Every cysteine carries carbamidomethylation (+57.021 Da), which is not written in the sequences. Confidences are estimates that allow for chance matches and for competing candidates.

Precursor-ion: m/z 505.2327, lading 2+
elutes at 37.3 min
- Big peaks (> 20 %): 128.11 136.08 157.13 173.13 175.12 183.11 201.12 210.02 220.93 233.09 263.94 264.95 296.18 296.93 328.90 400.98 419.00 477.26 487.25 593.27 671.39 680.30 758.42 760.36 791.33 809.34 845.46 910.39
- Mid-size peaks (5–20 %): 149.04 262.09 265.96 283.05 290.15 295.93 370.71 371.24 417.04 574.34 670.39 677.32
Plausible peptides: {"VTESTW[+15.9949]DR": 0.75, "none of these": 0.25}
Peak assignments:
173.13: a2
175.12: y1
183.11: b2-H2O
201.12: b2
290.15: y2
593.27: y4
680.30: y5
791.33: y6-H2O
809.34: y6
910.39: y7

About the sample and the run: The specimen is from Mycobacterium tuberculosis H37Rv. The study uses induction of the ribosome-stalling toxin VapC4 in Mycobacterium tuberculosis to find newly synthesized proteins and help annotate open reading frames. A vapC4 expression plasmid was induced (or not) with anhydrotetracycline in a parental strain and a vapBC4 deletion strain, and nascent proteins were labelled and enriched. Protease used: trypsin. The peptides were measured on Orbitrap Eclipse.